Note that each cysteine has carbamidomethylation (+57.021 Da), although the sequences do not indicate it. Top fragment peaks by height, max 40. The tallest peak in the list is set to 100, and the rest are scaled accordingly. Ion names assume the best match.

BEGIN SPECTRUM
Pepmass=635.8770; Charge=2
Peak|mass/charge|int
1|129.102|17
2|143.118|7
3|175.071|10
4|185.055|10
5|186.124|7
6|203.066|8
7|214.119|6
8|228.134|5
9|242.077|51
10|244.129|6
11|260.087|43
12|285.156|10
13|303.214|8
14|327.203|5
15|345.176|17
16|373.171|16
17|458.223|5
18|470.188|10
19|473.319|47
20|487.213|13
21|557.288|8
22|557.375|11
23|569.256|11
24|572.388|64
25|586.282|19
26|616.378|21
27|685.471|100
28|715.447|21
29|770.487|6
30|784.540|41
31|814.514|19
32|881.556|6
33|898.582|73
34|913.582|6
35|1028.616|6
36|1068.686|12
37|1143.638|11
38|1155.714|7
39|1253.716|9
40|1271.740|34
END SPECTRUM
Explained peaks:
y2	303.214
y4	473.319
y5	572.388
y6	685.471
y7	784.540
y8	898.582
y10	1068.686
y11	1155.714
b2	203.066
b3	260.087
b4	373.171
b5	487.213
b6	586.282
y1-18	129.102
y8-17	881.556
b2-18	185.055
b3-18	242.077
b5-17	470.188
b6-17	569.256
a2	175.071
a4	345.176
int NV-28	186.124
int NV	214.119
int LN	228.134
int GLN	285.156
int LNV	327.203
Top candidate: DSGLNVIVGLRK - 0.99
PTMs: none
Chemical formula: C55H99N17O17
Mass error: -0.8 ppm
Matched intensity: 78%
Backbone bonds with an ion: 9 of 11
Protein: Ketol-acid reductoisomerase (NADP(+)) (ilvC, A0A060HPS6)
Order not fixed by the main ion series: G9-L10, R11-K12

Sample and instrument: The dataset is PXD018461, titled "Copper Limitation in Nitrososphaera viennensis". The sample comes from Nitrososphaera viennensis EN76. Peptides were generated by digestion with trypsin. Analysis was carried out on Q Exactive Plus. Processing: isotope clusters collapsed and converted to charge 1; other peaks left as measured.